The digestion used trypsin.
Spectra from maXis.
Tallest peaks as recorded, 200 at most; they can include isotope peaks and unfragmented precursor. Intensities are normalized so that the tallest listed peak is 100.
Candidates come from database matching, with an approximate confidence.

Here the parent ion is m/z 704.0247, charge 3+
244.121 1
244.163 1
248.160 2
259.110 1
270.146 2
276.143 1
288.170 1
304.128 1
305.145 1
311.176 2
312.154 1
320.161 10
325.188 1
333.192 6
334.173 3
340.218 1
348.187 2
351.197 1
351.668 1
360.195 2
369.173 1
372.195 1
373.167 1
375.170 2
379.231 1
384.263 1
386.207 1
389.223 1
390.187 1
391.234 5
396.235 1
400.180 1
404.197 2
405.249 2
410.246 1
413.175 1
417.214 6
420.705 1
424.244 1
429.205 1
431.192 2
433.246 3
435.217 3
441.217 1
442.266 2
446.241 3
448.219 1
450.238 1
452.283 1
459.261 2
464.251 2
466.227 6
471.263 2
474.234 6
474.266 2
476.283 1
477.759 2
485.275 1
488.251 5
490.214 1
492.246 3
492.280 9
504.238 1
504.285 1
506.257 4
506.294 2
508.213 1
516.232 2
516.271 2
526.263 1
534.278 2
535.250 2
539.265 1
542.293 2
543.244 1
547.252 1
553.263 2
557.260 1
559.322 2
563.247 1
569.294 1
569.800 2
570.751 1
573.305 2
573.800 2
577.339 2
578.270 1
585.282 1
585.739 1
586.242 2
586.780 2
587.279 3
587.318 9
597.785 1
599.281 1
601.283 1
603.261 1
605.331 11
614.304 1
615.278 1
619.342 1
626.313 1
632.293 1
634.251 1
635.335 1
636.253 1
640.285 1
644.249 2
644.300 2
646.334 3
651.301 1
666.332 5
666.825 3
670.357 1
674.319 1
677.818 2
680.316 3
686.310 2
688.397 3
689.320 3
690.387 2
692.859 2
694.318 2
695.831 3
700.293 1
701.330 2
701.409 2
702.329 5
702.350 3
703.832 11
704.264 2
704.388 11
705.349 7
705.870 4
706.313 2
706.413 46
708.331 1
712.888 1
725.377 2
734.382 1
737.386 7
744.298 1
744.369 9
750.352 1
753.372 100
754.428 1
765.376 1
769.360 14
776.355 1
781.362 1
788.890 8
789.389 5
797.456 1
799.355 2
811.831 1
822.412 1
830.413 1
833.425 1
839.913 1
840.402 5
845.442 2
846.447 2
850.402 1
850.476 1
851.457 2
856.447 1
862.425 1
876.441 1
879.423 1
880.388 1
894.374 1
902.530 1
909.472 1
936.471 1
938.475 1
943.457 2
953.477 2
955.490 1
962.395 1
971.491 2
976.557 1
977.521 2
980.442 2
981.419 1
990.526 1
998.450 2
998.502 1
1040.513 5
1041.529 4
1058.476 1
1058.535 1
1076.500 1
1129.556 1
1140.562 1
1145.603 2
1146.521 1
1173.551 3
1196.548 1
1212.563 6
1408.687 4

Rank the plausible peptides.
VGYLTAPPVGN[+0.9840]SLAPHSDWK (0.95)

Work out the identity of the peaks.
333.192,y2+
448.219,y3+
535.250,y4+
769.360,y6+
840.402,y7+
420.705,y7++
953.477,y8+
1040.513,y9+
578.270,y10++
1212.563,y11+
1408.687,y13+
753.372,y14++
788.890,y15++
320.161,b3+
433.246,b4+
605.331,b6+
431.192,y3-NH3+
597.785,y11-H2O++
744.369,y14-H2O++
830.413,y16-H2O++
587.318,b6-H2O+
1140.562,b12-NH3+
405.249,a4+
270.146,internal TAP
369.173,internal PVGN[+0.9840]
466.227,internal PPVGN[+0.9840]
553.263,internal PPVGN[+0.9840]S
569.294,internal PVGN[+0.9840]SL
789.389,y15++ 13C

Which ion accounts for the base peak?
The signal at m/z 753.372 is annotated y14++: the last 14 residues (PPVGNSLAPHSDWK), charge 2+.